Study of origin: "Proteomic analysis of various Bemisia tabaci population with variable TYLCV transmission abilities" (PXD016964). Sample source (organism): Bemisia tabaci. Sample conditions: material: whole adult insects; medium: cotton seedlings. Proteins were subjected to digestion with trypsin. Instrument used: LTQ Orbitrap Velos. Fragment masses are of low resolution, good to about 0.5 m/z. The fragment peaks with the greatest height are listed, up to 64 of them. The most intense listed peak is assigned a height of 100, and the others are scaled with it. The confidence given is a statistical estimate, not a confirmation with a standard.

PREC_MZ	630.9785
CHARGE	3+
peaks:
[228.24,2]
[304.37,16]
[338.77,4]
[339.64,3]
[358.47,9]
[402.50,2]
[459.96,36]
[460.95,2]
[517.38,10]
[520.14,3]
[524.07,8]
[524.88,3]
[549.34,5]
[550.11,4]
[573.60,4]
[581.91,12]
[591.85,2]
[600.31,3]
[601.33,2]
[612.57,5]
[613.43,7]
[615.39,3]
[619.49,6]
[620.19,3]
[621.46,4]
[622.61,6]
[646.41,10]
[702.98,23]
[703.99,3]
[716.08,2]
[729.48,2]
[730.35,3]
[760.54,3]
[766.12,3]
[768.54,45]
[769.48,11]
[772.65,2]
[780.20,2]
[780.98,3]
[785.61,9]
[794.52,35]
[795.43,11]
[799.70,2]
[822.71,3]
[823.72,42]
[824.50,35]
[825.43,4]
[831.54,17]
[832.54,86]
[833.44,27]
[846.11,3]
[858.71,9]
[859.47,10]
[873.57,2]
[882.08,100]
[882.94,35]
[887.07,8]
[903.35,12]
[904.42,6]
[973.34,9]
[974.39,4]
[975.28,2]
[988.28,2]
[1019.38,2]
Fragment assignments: 304.37 y2 +ER, 459.96 y7^2, 517.38 y8^2 +D, 581.91 y9^2 +E, 646.41 y10^2 +E, 702.98 y11^2 +I, 768.54 y12^2 +M, 832.54 y13^2 +Q, 882.08 y14^2 +V, 228.24 b2 +KV, 729.48 b6, 858.71 b7 +E, 794.52 b13^2, 823.72 y13-H2O^2, 785.61 b13-H2O^2
Top hit: KVQMIEEDLERSEER
Confidence in the match: confident, 99%
Competing matches: none
PTMs: none | Calculated mass: 1889.9153 Da | Precursor mass error: -0.9 ppm | Bonds covered: 9 of 14 | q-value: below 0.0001 | Precursor neutral mass: 1889.914 Da